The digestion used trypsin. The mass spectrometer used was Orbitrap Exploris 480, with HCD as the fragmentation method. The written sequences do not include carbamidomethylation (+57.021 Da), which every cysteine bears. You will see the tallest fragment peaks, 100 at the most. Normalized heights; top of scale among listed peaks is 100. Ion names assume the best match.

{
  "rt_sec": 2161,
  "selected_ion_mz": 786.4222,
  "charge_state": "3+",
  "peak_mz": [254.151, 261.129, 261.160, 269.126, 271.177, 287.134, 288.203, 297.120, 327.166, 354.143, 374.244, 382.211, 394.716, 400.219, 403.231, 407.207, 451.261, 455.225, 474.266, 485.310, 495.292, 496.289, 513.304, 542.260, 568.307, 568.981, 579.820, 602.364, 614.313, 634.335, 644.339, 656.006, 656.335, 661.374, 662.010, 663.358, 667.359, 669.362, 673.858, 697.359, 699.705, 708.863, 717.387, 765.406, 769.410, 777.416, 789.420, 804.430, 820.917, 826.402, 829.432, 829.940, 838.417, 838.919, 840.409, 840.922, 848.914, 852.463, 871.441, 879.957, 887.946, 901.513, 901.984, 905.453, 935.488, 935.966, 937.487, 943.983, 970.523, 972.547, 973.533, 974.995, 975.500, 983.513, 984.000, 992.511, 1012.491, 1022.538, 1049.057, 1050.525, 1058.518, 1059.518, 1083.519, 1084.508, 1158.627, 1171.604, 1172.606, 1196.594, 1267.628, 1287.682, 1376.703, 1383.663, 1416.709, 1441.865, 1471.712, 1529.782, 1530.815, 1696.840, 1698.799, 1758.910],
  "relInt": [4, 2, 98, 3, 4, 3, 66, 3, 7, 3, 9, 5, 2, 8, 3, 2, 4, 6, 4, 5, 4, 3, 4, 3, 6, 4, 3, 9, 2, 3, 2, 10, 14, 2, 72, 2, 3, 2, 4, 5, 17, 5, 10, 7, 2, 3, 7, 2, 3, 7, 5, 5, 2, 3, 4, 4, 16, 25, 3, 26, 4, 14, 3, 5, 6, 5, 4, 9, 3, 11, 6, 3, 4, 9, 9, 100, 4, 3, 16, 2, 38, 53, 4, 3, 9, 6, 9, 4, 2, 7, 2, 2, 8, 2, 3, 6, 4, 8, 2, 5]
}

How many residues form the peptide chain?
Residue count: 20.

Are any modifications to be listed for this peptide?
Modifications to report: none.

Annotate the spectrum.
288.203 (y(2) +LR) | 403.231 (y(3) +D) | 474.266 (y(4) +A) | 602.364 (y(5) +K) | 717.387 (y(6) +D) | 394.716 (y(7)++ +A) | 901.513 (y(8) +L) | 451.261 (y(8)++) | 972.547 (y(9) +A) | 1158.627 (y(10) +W) | 579.820 (y(10)++) | 1287.682 (y(11) +E) | 644.339 (y(11)++) | 1416.709 (y(12) +E) | 708.863 (y(12)++) | 1529.782 (y(13) +L) | 765.406 (y(13)++) | 829.432 (y(14)++ +Q) | 1758.910 (y(15) +T) | 879.957 (y(15)++) | 943.983 (y(16)++ +Q) | 992.511 (y(17)++ +P) | 662.010 (y(17)+++) | 1049.057 (y(18)++ +L) | 699.705 (y(18)+++) | 261.160 (b(2) +LF) | 374.244 (b(3) +L) | 271.177 (y(2)-NH3) | 820.917 (y(14)-NH3++) | 871.441 (y(15)-NH3++) | 983.513 (y(17)-H2O++) | 984.000 (y(17)-NH3++) | 327.166 (PQT internal) | 455.225 (PQTQ internal) | 568.307 (PQTQL internal) | 829.940 (y(14)++ iso1)

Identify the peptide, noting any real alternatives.
LFLPQTQLEEWALADKADLR
ID confidence: near certain, 99%
Looks chimeric with: LGTQLPYMFIMTR/2 at m/z 785.91, with 400.219 (b(4)) | 407.207 (y(3)) | 513.304 (b(5)) | 667.359 (y(5)) | 1058.518 (y(8)) | 1171.604 (y(9))